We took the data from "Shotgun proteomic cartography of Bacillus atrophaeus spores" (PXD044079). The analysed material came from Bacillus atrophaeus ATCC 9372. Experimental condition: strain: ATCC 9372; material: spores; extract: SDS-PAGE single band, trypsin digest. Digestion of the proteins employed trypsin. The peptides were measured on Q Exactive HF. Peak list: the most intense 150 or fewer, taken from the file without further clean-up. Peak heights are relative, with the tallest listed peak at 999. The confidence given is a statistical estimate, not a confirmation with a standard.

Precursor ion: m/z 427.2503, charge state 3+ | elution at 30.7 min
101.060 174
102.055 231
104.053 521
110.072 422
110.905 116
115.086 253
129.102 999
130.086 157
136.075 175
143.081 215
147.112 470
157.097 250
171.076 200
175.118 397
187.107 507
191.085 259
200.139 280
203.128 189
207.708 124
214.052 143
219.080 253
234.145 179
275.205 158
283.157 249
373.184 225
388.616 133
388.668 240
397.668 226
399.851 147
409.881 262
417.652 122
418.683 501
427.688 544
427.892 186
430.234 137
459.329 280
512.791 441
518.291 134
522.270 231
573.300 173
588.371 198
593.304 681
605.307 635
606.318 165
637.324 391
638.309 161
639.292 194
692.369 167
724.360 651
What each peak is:
| m/z | ion |
|---|---|
| 147.112 | y1 +K |
| 275.205 | y2 +K |
| 459.329 | y4 +IA |
| 588.371 | y5 +E |
| 512.791 | y9²⁺ |
| 143.081 | b2 +AA |
| 522.270 | b5 +IHE |
| 593.304 | b6 +A |
| 692.369 | b7 +V |
| 129.102 | y1-H2O |
| 130.086 | y1-NH3 |
| 115.086 | a2 |
| 102.055 | imm E |
| 110.072 | imm H |
Proposed peptides:
- AAIHEAVEIAKK	99%
Modified residues: none
Chemical formula: C57H98N16O17
Calculated monoisotopic mass: 1278.7296 Da
Error: -0.4 ppm
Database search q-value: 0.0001
Residues the ladder does not order: H4-E5, I9-A10